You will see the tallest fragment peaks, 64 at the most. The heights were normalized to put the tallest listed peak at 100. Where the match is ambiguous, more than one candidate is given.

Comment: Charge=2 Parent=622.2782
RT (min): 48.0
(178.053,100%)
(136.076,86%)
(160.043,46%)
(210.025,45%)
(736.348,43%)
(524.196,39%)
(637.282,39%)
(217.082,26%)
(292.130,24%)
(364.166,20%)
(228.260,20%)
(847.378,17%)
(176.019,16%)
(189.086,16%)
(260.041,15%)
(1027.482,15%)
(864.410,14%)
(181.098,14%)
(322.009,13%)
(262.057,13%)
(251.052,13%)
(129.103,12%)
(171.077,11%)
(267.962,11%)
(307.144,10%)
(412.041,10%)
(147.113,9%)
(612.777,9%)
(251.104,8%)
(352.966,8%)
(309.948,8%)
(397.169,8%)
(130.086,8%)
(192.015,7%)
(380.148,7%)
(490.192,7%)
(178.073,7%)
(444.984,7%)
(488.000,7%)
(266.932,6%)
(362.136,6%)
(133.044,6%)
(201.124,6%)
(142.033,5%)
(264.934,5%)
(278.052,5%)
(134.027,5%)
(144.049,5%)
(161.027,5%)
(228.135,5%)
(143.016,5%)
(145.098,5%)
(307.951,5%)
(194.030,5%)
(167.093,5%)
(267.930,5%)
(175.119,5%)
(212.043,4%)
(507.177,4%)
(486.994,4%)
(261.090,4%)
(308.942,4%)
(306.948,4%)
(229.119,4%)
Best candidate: TDYQVLC[+57.0215]GC[+57.0215]K
Confidence in the match: firm, 99%
Molecular formula: C51H82N14O18S2; Mass error: +3.7 ppm; Matched intensity: 46%; Precursor neutral mass: 1242.542 Da
What each peak is: 147.113 [y1 +K]; 307.144 [y2 +C[+57.0215]]; 364.166 [y3 +G]; 524.196 [y4 +C[+57.0215]]; 637.282 [y5 +L]; 736.348 [y6 +V]; 864.410 [y7 +Q]; 1027.482 [y8 +Y]; 217.082 [b2 +TD]; 380.148 [b3 +Y]; 129.103 [y1-18]; 130.086 [y1-17]; 507.177 [y4-17]; 847.378 [y7-17]; 362.136 [b3-18]; 490.192 [b4-18]; 189.086 [a2]; 228.135 [QV internal]; 292.130 [YQ internal]; 133.044 [Imm-C(cam)]; 136.076 [Imm-Y]

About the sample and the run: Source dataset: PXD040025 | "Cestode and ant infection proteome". Source organism: Temnothorax nylanderi. Proteins were proteolysed with trypsin. The spectra come from Q Exactive HF, and fragmentation was by HCD.